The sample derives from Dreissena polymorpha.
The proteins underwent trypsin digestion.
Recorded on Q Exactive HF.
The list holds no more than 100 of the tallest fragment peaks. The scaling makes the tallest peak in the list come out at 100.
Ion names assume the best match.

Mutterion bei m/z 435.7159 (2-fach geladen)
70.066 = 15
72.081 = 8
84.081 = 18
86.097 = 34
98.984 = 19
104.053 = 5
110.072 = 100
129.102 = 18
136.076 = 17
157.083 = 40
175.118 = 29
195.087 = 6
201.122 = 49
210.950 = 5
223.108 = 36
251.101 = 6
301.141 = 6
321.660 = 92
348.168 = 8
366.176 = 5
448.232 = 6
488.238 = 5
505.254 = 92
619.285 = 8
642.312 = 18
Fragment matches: 175.118 y1 +R, 448.232 y3 +LC[Carbamidomethyl], 505.254 y4 +G, 642.312 y5 +H, 321.660 y5++, 366.176 b3 +DIH, 348.168 b3-H2O, 201.122 a2, 195.087 int. HG, 86.097 imm(L/I), 110.072 imm(H)
Possible peptides: {"DIHGLC[Carbamidomethyl]R": "95%"}
Theoretical neutral mass: 869.4178 Da
Error: -0.6 ppm
Bond coverage: 4 of 6
Source protein: Uncharacterized protein (DPMN_071989, A0A9D4BW61)
Protein's organism: Dreissena polymorpha
Order taken from the database: D1-I2, L5-C6